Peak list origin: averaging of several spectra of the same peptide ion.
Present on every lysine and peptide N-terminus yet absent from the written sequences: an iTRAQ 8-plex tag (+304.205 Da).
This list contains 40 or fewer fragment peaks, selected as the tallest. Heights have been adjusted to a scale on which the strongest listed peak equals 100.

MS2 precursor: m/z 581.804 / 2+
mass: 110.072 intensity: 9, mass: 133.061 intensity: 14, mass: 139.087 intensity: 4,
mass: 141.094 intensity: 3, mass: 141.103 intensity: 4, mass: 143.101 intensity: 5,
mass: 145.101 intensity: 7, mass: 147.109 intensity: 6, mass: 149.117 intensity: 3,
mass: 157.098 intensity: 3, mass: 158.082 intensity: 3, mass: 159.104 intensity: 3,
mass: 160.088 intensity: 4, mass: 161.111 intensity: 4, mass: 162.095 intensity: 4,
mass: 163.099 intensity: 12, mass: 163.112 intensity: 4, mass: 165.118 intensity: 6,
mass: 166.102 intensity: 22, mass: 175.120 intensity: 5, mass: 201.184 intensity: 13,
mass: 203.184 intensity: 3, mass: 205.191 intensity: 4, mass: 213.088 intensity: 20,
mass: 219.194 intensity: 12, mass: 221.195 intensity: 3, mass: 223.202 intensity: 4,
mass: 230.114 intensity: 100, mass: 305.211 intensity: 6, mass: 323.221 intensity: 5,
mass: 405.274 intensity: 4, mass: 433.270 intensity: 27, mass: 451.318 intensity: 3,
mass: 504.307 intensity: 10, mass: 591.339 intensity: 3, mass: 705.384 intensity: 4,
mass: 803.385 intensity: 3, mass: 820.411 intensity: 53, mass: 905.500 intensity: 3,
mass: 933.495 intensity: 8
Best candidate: QASNDLPN
Conf.: confident, 99%
Formula: C41[13C]7H79N14[15N]O18 | Theoretical neutral mass: 1161.5933 Da | Share of listed intensity explained: 62% | Bonds covered: 7 of 7
Fragment assignments:
mass: 110.072 intensity: 9 assignment: unassigned, mass: 133.061 intensity: 14 assignment: y1, mass: 139.087 intensity: 4 assignment: unassigned,
mass: 141.094 intensity: 3 assignment: unassigned, mass: 141.103 intensity: 4 assignment: unassigned, mass: 143.101 intensity: 5 assignment: unassigned,
mass: 145.101 intensity: 7 assignment: unassigned, mass: 147.109 intensity: 6 assignment: unassigned, mass: 149.117 intensity: 3 assignment: unassigned,
mass: 157.098 intensity: 3 assignment: unassigned, mass: 158.082 intensity: 3 assignment: unassigned, mass: 159.104 intensity: 3 assignment: unassigned,
mass: 160.088 intensity: 4 assignment: unassigned, mass: 161.111 intensity: 4 assignment: unassigned, mass: 162.095 intensity: 4 assignment: unassigned,
mass: 163.099 intensity: 12 assignment: unassigned, mass: 163.112 intensity: 4 assignment: unassigned, mass: 165.118 intensity: 6 assignment: unassigned,
mass: 166.102 intensity: 22 assignment: unassigned, mass: 175.120 intensity: 5 assignment: unassigned, mass: 201.184 intensity: 13 assignment: unassigned,
mass: 203.184 intensity: 3 assignment: unassigned, mass: 205.191 intensity: 4 assignment: unassigned, mass: 213.088 intensity: 20 assignment: y2-NH3,
mass: 219.194 intensity: 12 assignment: unassigned, mass: 221.195 intensity: 3 assignment: unassigned, mass: 223.202 intensity: 4 assignment: unassigned,
mass: 230.114 intensity: 100 assignment: y2, mass: 305.211 intensity: 6 assignment: cleaved tag, mass: 323.221 intensity: 5 assignment: unassigned,
mass: 405.274 intensity: 4 assignment: a1, mass: 433.270 intensity: 27 assignment: b1, mass: 451.318 intensity: 3 assignment: unassigned,
mass: 504.307 intensity: 10 assignment: b2, mass: 591.339 intensity: 3 assignment: b3, mass: 705.384 intensity: 4 assignment: b4,
mass: 803.385 intensity: 3 assignment: b5-NH3, mass: 820.411 intensity: 53 assignment: b5, mass: 905.500 intensity: 3 assignment: a6,
mass: 933.495 intensity: 8 assignment: b6

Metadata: This sample is of Escherichia coli origin. The technique used to fragment the peptides was HCD.